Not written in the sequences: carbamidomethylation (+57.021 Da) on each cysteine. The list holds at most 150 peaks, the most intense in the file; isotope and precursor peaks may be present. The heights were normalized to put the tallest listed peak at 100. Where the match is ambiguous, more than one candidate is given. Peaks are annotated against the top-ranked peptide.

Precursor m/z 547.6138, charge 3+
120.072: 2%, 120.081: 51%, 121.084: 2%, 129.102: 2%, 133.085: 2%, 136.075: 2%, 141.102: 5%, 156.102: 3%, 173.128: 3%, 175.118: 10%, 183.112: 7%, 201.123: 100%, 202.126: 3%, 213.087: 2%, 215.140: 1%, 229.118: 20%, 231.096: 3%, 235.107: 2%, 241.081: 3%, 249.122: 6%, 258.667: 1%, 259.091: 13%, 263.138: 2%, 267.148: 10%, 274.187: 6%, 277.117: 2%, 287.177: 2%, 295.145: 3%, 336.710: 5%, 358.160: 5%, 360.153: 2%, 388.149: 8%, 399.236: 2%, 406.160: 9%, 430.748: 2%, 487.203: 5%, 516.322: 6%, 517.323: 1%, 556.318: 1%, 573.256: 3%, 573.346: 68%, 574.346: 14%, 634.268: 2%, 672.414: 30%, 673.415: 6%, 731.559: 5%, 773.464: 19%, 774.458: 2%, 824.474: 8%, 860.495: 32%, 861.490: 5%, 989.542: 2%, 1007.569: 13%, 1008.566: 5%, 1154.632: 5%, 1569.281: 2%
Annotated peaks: y1 +R at 175.12 | y2 +V at 274.19 | y3 +K(+114.04) at 516.32 | y3(2+) at 258.67 | y4 +G at 573.35 | y4(2+) at 287.18 | y5 +V at 672.41 | y5(2+) at 336.71 | y6 +T at 773.46 | y7 +S at 860.50 | y7(2+) at 430.75 | y8 +F at 1007.57 | y9 +F at 1154.63 | b2 +DL at 229.12 | b3 +E at 358.16 | b4 +E at 487.20 | b5 +F at 634.27 | y4-NH3 at 556.32 | y8-H2O at 989.54 | a2 at 201.12 | internal EE-CO at 231.10 | internal FS at 235.11 | internal EE-H2O at 241.08 | internal EF-CO at 249.12 | internal EE at 259.09 | internal FF-CO at 267.15 | internal EF at 277.12 | internal FF at 295.15 | internal EEF-H2O at 388.15 | internal VGK(+114.04) at 399.24 | internal EEF at 406.16 | immonium F at 120.08 | immonium F+i at 121.08 | a2+i at 202.13 | y3+i at 517.32 | y4+i at 574.35 | y5+i at 673.42 | y7+i at 861.49 | y8+i at 1008.57
Best candidate: DLEEFFSTVGK(+114.04)VR (almost certain)
Mods: a diglycine remnant of ubiquitin on K11
Elemental formula: C73H113N19O24
Mass error: -0.6 ppm
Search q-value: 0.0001
Measured neutral mass: 1639.820 Da
Order not shown by the fragments: D1-L2

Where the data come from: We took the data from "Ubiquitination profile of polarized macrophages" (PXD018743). This sample is of Mus musculus origin. Digested with trypsin. MS/MS on Q Exactive, fragmentation by HCD.